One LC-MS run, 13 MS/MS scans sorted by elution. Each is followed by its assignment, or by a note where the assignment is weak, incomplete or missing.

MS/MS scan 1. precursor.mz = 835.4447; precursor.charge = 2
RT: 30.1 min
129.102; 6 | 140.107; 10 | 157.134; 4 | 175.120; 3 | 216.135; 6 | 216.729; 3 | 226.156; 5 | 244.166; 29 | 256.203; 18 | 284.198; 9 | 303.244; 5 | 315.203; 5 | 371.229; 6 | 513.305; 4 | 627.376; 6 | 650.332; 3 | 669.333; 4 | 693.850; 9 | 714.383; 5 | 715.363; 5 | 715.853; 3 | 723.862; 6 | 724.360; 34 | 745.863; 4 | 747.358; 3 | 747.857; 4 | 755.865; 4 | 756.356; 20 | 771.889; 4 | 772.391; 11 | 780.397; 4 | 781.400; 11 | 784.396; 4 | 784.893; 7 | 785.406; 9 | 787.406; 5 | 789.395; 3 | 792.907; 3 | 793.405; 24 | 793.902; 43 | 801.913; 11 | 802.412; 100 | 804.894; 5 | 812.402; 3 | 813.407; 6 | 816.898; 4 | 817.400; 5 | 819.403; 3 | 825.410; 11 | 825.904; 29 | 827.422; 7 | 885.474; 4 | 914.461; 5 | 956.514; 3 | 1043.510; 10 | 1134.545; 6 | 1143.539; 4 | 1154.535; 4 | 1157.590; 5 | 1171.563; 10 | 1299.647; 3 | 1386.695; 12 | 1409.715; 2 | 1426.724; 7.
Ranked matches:
  K[Propionyl]VSKQEEASGGPTAPK, 90%
Backbone bonds with an ion: 10 of 15
Interpreted peaks: 129.102 is y(1)-H2O, 157.134 is a(1), 226.156 is y(2)-H2O, 244.166 is y(2), 256.203 is a(2), 284.198 is b(2), 315.203 is y(3), 371.229 is b(3), 513.305 is y(5), 627.376 is b(5), 650.332 is y(13)(2+), 669.333 is b(13)-H2O(2+), 693.850 is y(14)(2+), 714.383 is y(8), 785.406 is y(9), 885.474 is b(7), 914.461 is y(10), 956.514 is b(8), 1043.510 is y(11), 1154.535 is y(12)-NH3, 1157.590 is b(11), 1171.563 is y(12), 1299.647 is y(13), 1386.695 is y(14), 1409.715 is b(14)-NH3, 1426.724 is b(14)

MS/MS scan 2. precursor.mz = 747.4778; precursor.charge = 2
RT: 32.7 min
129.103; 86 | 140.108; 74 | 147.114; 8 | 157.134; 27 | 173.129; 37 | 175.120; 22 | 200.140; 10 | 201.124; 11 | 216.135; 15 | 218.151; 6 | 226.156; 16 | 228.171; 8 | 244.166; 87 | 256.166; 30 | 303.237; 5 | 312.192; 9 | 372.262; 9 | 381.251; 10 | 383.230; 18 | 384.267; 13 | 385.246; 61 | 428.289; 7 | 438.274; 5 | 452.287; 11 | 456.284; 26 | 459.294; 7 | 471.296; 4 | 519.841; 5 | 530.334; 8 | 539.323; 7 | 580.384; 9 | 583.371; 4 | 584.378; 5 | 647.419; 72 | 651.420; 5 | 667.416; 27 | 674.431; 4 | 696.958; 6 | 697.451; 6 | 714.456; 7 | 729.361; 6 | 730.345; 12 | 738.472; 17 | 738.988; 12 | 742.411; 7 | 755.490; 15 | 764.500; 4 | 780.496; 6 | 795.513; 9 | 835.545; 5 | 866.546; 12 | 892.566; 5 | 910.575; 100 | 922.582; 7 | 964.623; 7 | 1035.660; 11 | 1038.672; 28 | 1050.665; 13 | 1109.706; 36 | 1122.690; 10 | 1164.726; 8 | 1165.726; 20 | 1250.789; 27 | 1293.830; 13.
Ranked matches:
  TVK[Propionyl]AKPVK[Propionyl]ASKPK, 90%
Backbone bonds with an ion: 11 of 12
Interpreted peaks: 129.103 is y(1)-H2O, 147.114 is y(1), 173.129 is a(2), 200.140 is int(AK), 201.124 is b(2), 216.135 is int(SK), 226.156 is y(2)-H2O, 228.171 is int(K[Propionyl]A-CO), 244.166 is y(2), 256.166 is int(K[Propionyl]A), 372.262 is y(3), 381.251 is int(PVK[Propionyl]), 385.246 is b(3), 428.289 is a(4), 438.274 is b(4)-H2O, 452.287 is int(PVK[Propionyl]A), 456.284 is b(4), 459.294 is y(4), 471.296 is int(K[Propionyl]ASK), 519.841 is y(9)(2+), 530.334 is y(5), 539.323 is int(PVK[Propionyl]AS), 584.378 is b(5), 647.419 is y(11)(2+), 667.416 is int(PVK[Propionyl]ASK), 674.431 is b(12)(2+), 696.958 is y(12)(2+), 714.456 is y(6), 738.472 is p-H2O(2+), 780.496 is b(7), 795.513 is y(7)-H2O, 892.566 is y(8)-H2O, 910.575 is y(8), 964.623 is b(8), 1035.660 is b(9), 1038.672 is y(9), 1109.706 is y(10), 1122.690 is b(10), 1250.789 is b(11), 1293.830 is y(11)

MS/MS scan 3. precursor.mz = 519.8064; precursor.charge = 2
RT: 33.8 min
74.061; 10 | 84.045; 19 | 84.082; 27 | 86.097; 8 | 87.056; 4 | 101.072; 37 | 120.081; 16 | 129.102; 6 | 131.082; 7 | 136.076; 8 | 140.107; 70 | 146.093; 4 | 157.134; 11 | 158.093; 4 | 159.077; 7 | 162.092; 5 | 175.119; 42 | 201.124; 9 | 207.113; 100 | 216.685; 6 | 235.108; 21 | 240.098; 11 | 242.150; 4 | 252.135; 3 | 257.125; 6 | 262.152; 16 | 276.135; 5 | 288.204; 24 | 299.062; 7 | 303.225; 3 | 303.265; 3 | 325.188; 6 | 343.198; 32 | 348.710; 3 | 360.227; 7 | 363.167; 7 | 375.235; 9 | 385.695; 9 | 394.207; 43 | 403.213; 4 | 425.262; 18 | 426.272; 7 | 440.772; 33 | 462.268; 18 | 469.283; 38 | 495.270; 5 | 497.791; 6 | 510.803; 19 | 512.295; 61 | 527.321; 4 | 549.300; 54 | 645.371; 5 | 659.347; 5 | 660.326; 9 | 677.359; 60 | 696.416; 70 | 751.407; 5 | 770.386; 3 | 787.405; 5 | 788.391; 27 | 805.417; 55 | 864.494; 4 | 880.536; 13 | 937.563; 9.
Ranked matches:
  TGK[Propionyl]K[Propionyl]SHLR, 90%
Backbone bonds with an ion: 7 of 7
Interpreted peaks: 74.061 is a(1), 86.097 is imm L/I, 131.082 is a(2), 158.093 is y(1)-NH3, 159.077 is b(2), 175.119 is y(1), 288.204 is y(2), 325.188 is b(3)-H2O, 343.198 is b(3), 348.710 is y(5)(2+), 425.262 is y(3), 426.272 is int(GK[Propionyl]K[Propionyl]), 440.772 is y(6)(2+), 469.283 is y(7)(2+), 495.270 is y(4)-NH3, 510.803 is p-H2O(2+), 512.295 is y(4), 527.321 is b(4), 696.416 is y(5), 751.407 is b(6), 864.494 is b(7), 880.536 is y(6), 937.563 is y(7)

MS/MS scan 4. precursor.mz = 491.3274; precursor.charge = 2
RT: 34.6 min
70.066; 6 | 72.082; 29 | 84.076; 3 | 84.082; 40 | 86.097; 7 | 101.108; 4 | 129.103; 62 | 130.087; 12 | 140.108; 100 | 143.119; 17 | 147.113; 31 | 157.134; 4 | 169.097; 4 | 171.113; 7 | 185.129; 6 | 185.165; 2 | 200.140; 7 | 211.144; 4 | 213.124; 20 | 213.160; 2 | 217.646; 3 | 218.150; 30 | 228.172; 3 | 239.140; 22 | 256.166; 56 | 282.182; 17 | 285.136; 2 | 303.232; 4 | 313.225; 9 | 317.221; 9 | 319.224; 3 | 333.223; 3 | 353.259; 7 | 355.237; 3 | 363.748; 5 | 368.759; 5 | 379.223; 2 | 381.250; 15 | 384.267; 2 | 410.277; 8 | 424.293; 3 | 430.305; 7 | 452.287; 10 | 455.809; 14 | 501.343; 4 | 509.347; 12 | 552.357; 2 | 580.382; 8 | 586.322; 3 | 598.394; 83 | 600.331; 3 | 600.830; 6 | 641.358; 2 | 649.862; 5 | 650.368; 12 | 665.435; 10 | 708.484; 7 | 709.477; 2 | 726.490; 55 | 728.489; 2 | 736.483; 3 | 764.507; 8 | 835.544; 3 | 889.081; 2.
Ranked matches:
  AK[Propionyl]KPALVAK, 90%
Backbone bonds with an ion: 8 of 8
Interpreted peaks: 70.066 is imm P, 72.082 is imm V, 84.082 is imm K-NH3, 86.097 is imm L/I, 101.108 is imm K, 129.103 is y(1)-H2O, 130.087 is y(1)-NH3, 143.119 is int(VA-CO), 147.113 is y(1), 157.134 is int(AL-CO), 169.097 is int(PA), 171.113 is int(VA), 185.129 is int(AL), 185.165 is int(LV-CO), 200.140 is y(2)-H2O, 213.160 is int(LV), 218.150 is y(2), 228.172 is a(2), 239.140 is b(2)-NH3, 256.166 is b(2), 282.182 is int(PAL), 313.225 is int(K[Propionyl]K), 317.221 is y(3), 333.223 is b(6)(2+), 355.237 is y(7)-NH3(2+), 363.748 is y(7)(2+), 381.250 is int(PALV), 384.267 is b(3), 410.277 is int(K[Propionyl]KP), 430.305 is y(4), 452.287 is int(PALVA), 455.809 is y(8)(2+), 501.343 is y(5), 552.357 is b(5), 598.394 is y(6), 665.435 is b(6), 726.490 is y(7), 764.507 is b(7), 835.544 is b(8)

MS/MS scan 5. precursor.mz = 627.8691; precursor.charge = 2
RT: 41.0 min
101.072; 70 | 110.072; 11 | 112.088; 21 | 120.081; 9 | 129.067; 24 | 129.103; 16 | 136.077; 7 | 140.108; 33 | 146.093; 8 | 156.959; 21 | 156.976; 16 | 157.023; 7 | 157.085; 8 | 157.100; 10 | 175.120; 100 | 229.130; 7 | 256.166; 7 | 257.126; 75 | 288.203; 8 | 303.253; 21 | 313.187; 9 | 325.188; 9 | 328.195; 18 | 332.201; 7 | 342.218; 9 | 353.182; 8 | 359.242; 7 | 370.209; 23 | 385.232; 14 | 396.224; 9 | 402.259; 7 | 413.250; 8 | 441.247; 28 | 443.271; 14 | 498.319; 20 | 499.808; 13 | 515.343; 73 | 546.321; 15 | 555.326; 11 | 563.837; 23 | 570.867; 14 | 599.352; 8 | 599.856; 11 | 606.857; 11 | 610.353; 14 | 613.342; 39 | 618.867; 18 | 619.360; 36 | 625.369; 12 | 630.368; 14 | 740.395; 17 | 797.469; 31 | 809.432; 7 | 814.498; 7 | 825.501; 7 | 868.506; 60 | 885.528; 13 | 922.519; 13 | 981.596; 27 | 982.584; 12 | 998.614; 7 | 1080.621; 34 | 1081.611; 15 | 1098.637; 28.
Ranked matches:
  GAQLAK[Propionyl]DIARR, 90%
Backbone bonds with an ion: 9 of 10
Interpreted peaks: 101.072 is a(2), 112.088 is imm R-NH3, 129.067 is b(2), 175.120 is y(1), 229.130 is a(3), 256.166 is int(AK[Propionyl]), 257.126 is b(3), 313.187 is b(6)(2+), 353.182 is b(4)-NH3, 370.209 is b(4), 385.232 is y(3)-NH3, 402.259 is y(3), 413.250 is a(5), 441.247 is b(5), 443.271 is y(7)(2+), 498.319 is y(4)-NH3, 499.808 is y(8)(2+), 515.343 is y(4), 555.326 is y(9)-NH3(2+), 563.837 is y(9)(2+), 599.352 is y(10)(2+), 599.856 is y(10)(2+) 13C, 613.342 is y(5)-NH3, 618.867 is p-H2O(2+), 619.360 is p-NH3(2+), 625.369 is b(6), 630.368 is y(5), 740.395 is b(7), 797.469 is y(6)-NH3, 814.498 is y(6), 868.506 is y(7)-NH3, 885.528 is y(7), 981.596 is y(8)-NH3, 998.614 is y(8), 1080.621 is b(10)

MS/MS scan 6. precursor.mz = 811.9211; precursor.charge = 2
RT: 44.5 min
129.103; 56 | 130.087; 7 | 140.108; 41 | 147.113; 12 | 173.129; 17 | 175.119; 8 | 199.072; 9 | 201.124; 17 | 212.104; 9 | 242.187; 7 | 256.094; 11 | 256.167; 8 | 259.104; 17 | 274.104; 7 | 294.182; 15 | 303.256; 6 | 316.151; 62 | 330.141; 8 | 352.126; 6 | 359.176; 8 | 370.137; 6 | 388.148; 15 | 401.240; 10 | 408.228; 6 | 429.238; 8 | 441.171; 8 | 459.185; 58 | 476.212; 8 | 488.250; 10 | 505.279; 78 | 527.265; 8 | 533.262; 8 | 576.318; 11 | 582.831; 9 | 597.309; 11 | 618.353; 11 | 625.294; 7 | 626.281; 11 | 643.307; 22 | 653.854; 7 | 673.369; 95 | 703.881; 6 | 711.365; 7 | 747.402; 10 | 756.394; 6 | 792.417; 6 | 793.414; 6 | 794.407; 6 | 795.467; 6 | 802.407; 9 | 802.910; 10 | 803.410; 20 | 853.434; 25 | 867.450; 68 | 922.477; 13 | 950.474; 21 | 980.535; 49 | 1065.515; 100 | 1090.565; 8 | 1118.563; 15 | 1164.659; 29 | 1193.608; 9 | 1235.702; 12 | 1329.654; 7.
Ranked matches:
  TVDLKPDWGKGYSR isolated at M+1, 85%
Backbone bonds with an ion: 6 of 13
Interpreted peaks: 173.129 is a(2), 175.119 is y(1), 201.124 is b(2), 316.151 is b(3), 401.240 is a(4), 429.238 is b(4), 527.265 is int(KPDW), 533.262 is y(9)(2+), 597.309 is y(10)(2+), 653.854 is y(11)(2+), 711.365 is y(12)(2+), 802.910 is p-NH3(2+), 803.410 is p-NH3(2+) 13C, 853.434 is y(7), 1065.515 is y(9), 1193.608 is y(10)

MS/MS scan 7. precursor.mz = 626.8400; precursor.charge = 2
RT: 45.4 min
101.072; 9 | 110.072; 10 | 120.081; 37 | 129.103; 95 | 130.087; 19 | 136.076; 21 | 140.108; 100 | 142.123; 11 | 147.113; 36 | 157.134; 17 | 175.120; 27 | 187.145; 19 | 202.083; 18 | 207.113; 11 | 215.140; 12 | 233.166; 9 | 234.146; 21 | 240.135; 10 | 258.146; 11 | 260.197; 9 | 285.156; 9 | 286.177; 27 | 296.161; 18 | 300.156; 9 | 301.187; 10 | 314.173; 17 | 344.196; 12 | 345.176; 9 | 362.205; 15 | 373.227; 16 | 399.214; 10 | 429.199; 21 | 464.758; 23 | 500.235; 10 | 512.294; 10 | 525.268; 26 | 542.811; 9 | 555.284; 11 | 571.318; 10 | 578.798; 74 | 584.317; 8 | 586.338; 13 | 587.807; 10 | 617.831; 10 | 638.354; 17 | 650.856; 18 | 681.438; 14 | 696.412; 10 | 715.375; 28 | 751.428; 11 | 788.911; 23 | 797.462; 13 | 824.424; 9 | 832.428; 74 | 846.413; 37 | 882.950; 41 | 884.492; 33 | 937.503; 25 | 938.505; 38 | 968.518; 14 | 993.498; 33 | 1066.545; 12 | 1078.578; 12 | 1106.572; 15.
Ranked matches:
  K[Propionyl]EDALLYQSK isolated at M+2, 70%
  [Propionyl]-KEDALLYQSK isolated at M+2, 5%
Interpreted peaks, taking the likeliest candidate: 101.072 is imm Q, 129.103 is y(1)-H2O, 130.087 is y(1)-NH3, 136.076 is imm Y, 147.113 is y(1), 157.134 is a(1), 234.146 is y(2), 286.177 is a(2), 296.161 is b(2)-H2O, 300.156 is int(DAL), 314.173 is b(2), 344.196 is y(3)-H2O, 345.176 is y(3)-NH3, 362.205 is y(3), 429.199 is b(3), 500.235 is b(4), 525.268 is y(4), 638.354 is y(5), 937.503 is y(8), 938.505 is y(8) 13C, 1066.545 is y(9)

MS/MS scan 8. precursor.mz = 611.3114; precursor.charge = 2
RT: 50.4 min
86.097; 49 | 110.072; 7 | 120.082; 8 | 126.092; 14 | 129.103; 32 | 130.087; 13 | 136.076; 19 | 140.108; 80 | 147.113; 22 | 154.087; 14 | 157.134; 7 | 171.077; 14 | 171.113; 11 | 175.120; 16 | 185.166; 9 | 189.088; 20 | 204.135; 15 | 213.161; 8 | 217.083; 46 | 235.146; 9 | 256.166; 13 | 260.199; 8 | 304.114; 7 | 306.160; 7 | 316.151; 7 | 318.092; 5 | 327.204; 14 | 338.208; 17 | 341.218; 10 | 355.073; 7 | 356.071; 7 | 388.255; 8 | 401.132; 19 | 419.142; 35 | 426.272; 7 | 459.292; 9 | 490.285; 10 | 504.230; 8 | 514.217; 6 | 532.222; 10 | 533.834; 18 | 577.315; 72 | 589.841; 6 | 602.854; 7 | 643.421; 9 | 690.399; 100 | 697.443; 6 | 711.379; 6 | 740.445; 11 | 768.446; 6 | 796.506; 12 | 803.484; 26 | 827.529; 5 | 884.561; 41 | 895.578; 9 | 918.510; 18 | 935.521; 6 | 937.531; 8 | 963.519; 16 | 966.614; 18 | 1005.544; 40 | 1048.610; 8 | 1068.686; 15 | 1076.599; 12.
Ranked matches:
  TDSDIISK[Propionyl]MR, 90%
Backbone bonds with an ion: 8 of 9
Interpreted peaks: 86.097 is imm L/I, 175.120 is y(1), 189.088 is a(2), 217.083 is b(2), 304.114 is b(3), 306.160 is y(2), 316.151 is int(SDI), 318.092 is int(DSD), 401.132 is b(4)-H2O, 419.142 is b(4), 490.285 is y(3), 504.230 is a(5), 514.217 is b(5)-H2O, 532.222 is b(5), 577.315 is y(4), 690.399 is y(5), 803.484 is y(6), 918.510 is y(7), 1005.544 is y(8)

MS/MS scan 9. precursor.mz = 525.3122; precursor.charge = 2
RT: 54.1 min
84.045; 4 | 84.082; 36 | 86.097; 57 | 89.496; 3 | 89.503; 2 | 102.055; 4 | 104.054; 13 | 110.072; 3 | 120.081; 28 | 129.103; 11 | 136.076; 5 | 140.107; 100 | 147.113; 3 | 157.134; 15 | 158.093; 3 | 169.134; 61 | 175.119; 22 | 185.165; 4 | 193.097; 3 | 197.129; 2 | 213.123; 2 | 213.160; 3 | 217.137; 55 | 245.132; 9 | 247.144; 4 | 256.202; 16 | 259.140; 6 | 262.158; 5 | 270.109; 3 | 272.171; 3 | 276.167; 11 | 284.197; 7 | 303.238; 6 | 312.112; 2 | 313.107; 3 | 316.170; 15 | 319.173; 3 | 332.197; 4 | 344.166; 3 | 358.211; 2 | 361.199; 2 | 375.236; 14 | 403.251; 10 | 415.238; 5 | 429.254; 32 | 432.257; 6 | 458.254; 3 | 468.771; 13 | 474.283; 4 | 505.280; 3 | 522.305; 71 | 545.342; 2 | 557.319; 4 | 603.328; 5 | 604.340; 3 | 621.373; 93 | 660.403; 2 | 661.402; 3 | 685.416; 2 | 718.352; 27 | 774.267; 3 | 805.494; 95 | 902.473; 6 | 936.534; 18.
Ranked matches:
  LMK[Propionyl]VFVTR, 90%
Backbone bonds with an ion: 7 of 7
Interpreted peaks: 86.097 is imm L/I, 104.054 is imm M, 120.081 is imm F, 158.093 is y(1)-NH3, 175.119 is y(1), 217.137 is a(2), 245.132 is b(2), 247.144 is int(VF), 256.202 is int(K[Propionyl]V-CO), 259.140 is y(2)-NH3, 276.167 is y(2), 284.197 is int(K[Propionyl]V), 316.170 is int(MK[Propionyl]), 358.211 is y(3)-NH3, 375.236 is y(3), 403.251 is y(6)(2+), 415.238 is int(MK[Propionyl]V), 429.254 is b(3), 468.771 is y(7)(2+), 505.280 is y(4)-NH3, 522.305 is y(4), 621.373 is y(5), 805.494 is y(6), 936.534 is y(7)

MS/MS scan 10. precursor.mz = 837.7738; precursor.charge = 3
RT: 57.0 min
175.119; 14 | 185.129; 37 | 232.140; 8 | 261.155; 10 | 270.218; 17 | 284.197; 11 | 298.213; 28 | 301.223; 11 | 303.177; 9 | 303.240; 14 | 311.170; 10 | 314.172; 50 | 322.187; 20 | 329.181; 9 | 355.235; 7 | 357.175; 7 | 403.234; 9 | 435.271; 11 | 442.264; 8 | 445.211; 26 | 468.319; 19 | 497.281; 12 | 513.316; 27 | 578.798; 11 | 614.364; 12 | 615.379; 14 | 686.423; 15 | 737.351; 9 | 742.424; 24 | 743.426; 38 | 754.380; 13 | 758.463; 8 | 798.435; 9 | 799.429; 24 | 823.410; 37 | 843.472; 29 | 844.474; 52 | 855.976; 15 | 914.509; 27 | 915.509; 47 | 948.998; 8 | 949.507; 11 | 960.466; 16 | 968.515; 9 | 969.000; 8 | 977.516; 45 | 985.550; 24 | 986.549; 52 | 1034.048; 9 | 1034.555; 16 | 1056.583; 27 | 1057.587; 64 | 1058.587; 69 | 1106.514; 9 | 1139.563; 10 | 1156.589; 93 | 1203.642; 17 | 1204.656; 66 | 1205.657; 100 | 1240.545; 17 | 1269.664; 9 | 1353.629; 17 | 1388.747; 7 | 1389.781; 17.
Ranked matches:
  AIEMLGGELGSK[Propionyl]IPVHPNDHVNK, 85%
Backbone bonds with an ion: 13 of 22
Interpreted peaks: 185.129 is b(2), 261.155 is y(2), 311.170 is int(GSK[Propionyl]-H2O), 314.172 is b(3), 329.181 is int(GSK[Propionyl]), 357.175 is int(LGGE), 442.264 is int(LGSK[Propionyl]), 445.211 is b(4), 497.281 is y(4), 578.798 is y(10)(2+), 799.429 is y(14)(2+), 823.410 is y(7), 855.976 is y(15)(2+), 948.998 is y(17)(2+), 949.507 is y(17)(2+) 13C, 960.466 is y(8), 968.515 is y(18)-H2O(2+), 969.000 is y(18)-NH3(2+), 977.516 is y(18)(2+), 1034.048 is y(19)(2+), 1034.555 is y(19)(2+) 13C, 1139.563 is y(10)-NH3, 1156.589 is y(10), 1269.664 is y(11)

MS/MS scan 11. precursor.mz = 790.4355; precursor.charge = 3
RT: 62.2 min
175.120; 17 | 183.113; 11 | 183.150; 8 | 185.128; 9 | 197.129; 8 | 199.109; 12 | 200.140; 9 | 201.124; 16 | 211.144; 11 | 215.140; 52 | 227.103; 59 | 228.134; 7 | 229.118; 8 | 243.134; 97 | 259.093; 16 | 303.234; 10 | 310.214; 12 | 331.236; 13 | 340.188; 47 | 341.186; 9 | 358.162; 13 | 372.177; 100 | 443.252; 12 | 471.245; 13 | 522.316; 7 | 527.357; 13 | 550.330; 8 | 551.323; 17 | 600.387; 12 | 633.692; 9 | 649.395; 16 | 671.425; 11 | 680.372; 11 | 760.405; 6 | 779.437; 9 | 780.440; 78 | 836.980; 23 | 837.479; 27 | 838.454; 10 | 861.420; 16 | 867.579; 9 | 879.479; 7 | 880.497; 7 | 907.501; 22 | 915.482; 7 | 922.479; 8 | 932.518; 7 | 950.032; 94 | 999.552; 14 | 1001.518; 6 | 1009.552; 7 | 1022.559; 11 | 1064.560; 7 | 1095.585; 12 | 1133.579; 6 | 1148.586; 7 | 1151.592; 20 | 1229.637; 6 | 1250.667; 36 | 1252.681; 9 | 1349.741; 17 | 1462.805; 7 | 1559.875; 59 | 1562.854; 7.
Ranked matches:
  IEEVPELPLVVEDKVEGYK[Propionyl]K, 90%
Backbone bonds with an ion: 14 of 19
Interpreted peaks: 183.150 is int(LP-CO), 197.129 is int(VP), 199.109 is int(PE-CO), 201.124 is int(EV-CO), 211.144 is int(LP), 215.140 is a(2), 227.103 is int(PE), 229.118 is int(EV), 243.134 is b(2), 259.093 is int(EE), 310.214 is int(PLV), 331.236 is y(2), 340.188 is int(PEL), 358.162 is int(EEV), 372.177 is b(3), 443.252 is a(4), 471.245 is b(4), 551.323 is y(4), 649.395 is int(PELPLV), 680.372 is y(5), 779.437 is y(6), 780.440 is y(13)(2+), 836.980 is y(14)(2+), 837.479 is y(14)(2+) 13C, 950.032 is y(16)(2+), 999.552 is y(17)(2+), 1022.559 is y(8), 1133.579 is y(9)-H2O, 1151.592 is y(9), 1250.667 is y(10), 1349.741 is y(11), 1462.805 is y(12), 1559.875 is y(13)

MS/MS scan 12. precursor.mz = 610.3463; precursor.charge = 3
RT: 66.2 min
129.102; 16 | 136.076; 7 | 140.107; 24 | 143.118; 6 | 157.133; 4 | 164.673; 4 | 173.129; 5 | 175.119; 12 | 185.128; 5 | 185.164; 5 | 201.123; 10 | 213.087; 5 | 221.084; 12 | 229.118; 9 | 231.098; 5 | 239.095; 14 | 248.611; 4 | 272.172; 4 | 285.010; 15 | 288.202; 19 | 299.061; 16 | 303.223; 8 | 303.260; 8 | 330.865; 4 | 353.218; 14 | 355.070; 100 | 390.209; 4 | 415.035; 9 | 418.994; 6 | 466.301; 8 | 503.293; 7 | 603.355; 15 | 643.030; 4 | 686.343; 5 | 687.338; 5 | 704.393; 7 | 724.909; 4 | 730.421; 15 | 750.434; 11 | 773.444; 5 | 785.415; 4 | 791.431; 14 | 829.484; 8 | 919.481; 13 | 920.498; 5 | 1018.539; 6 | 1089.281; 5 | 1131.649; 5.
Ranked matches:
  ETIPAK[Propionyl]LVQSTLSDLR isolated at M+2, 90%
Backbone bonds with an ion: 9 of 15
Interpreted peaks: 175.119 is y(1), 213.087 is b(2)-H2O, 231.098 is b(2), 288.202 is y(2), 353.218 is int(PAK[Propionyl]), 466.301 is int(IPAK[Propionyl]), 603.355 is y(5), 704.393 is y(6), 791.431 is y(7), 919.481 is y(8), 1018.539 is y(9), 1131.649 is y(10)

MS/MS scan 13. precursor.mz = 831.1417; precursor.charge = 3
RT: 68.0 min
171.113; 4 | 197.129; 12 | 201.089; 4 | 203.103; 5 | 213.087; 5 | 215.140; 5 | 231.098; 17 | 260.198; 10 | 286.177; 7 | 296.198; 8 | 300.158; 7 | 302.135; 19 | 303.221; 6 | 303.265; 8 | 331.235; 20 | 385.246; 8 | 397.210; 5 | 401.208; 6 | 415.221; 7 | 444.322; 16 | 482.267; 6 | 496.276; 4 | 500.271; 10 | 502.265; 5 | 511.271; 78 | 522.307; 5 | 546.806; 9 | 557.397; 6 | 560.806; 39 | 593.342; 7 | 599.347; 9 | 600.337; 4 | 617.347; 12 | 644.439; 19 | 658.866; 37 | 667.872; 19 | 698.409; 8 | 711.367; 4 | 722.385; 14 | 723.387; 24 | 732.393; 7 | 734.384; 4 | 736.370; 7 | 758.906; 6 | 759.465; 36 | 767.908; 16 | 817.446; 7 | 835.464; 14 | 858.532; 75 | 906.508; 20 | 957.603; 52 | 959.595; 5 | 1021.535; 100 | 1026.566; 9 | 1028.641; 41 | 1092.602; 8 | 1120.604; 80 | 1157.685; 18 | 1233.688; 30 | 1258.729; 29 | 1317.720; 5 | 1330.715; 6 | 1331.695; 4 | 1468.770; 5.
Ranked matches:
  TK[Propionyl]VHAELADVLTEAVVDSILAIK, 85%
Backbone bonds with an ion: 19 of 22
Interpreted peaks: 171.113 is int(AV), 197.129 is int(LT-H2O), 201.089 is int(AE), 203.103 is int(TE-CO), 213.087 is int(TE-H2O), 215.140 is int(LT), 231.098 is int(TE), 260.198 is y(2), 286.177 is b(2), 300.158 is int(LAD), 302.135 is int(TEA), 331.235 is y(3), 385.246 is b(3), 401.208 is int(TEAV), 415.221 is int(LTEA), 444.322 is y(4), 502.265 is b(9)-H2O(2+), 511.271 is b(9)(2+), 522.307 is b(4), 560.806 is b(10)(2+), 593.342 is b(5), 617.347 is b(11)(2+), 644.439 is y(6), 658.866 is b(12)-H2O(2+), 667.872 is b(12)(2+), 722.385 is b(6), 723.387 is b(13)-H2O(2+), 732.393 is b(13)(2+), 758.906 is b(14)-H2O(2+), 759.465 is y(7), 767.908 is b(14)(2+), 817.446 is b(15)(2+), 835.464 is b(7), 858.532 is y(8), 906.508 is b(8), 957.603 is y(9), 1021.535 is b(9), 1028.641 is y(10), 1092.602 is a(10), 1120.604 is b(10), 1157.685 is y(11), 1233.688 is b(11), 1258.729 is y(12), 1317.720 is b(12)-NH3

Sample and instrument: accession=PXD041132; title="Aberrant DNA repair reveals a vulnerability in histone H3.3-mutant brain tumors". The sample was sourced from Homo sapiens. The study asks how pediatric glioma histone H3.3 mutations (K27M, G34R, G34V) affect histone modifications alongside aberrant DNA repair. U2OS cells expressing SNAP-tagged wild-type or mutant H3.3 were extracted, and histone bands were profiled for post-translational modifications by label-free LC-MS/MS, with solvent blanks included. Recorded for this sample: strain: U2OS; material: cells (histone gel bands from total extract). The protein sample was treated with trypsin for digestion. Mass spectrometer Q Exactive HF, fragmentation HCD.